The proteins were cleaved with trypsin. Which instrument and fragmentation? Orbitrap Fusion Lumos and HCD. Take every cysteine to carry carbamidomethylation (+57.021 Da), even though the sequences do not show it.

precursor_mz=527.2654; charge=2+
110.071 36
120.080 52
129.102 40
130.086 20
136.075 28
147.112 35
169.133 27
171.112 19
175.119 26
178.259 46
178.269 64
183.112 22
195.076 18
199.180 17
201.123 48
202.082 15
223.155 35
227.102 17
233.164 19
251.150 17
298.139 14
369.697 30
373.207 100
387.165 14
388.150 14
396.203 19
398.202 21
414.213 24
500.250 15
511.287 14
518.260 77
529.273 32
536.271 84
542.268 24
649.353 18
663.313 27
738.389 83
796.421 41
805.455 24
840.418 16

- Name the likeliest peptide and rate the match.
  QEFIYPEK
Confidence: 0.99
Competing matches: n/a

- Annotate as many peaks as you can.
  - F immonium, 120.080
- y1-H2O, 129.102
- y1-NH3, 130.086
- Y immonium, 136.075
- y1, 147.112
- PE internal, 227.102
- y3, 373.207
- b3-H2O, 387.165
- b3-NH3, 388.150
- b4-H2O, 500.250
- b4, 518.260
- y4, 536.271
- y5, 649.353
- b5-H2O, 663.313
- y6, 796.421

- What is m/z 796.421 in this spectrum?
  The ion at m/z 796.421 is y6, corresponding to the last 6 residues (FIYPEK), charge 1+.

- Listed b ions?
  b4.

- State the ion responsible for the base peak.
  The ion y3 gives the peak at m/z 373.207; it corresponds to the last 3 residues (PEK), charge 1+.